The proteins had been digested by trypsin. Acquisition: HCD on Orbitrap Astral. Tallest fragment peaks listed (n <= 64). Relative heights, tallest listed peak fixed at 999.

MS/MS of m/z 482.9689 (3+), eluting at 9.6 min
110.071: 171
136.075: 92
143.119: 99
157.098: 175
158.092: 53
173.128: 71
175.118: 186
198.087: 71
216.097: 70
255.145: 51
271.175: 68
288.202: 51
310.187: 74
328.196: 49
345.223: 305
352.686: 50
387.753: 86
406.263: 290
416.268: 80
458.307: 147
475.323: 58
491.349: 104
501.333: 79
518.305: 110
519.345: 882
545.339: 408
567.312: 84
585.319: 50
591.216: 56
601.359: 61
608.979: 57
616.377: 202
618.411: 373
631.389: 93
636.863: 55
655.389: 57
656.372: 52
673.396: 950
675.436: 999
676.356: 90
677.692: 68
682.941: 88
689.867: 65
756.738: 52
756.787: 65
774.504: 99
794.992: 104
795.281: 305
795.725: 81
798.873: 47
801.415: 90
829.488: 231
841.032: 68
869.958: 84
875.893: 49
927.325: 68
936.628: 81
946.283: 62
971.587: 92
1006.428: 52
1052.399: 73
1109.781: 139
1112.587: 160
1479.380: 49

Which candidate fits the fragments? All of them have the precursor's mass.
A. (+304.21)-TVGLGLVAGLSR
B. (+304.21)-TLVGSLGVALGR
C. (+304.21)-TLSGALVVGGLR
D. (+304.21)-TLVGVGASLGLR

D fits best. Matched b and y ions stand at 3 for A, 8 for B, 5 for C and 13 for D.

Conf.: almost certain
Annotation: 157.098 int VG, 158.092 y1-NH3, 175.118 y1, 198.087 int GAS-H2O, 216.097 int GAS, 271.175 y2-NH3, 288.202 y2, 328.196 y3-NH3, 345.223 y3, 406.263 b1, 458.307 y4, 491.349 a2, 501.333 b2-H2O, 519.345 b2, 545.339 y5, 616.377 y6, 618.411 b3, 655.389 y7-H2O, 656.372 y7-NH3, 673.396 y7, 675.436 b4, 774.504 b5, 829.488 y9, 971.587 b8-H2O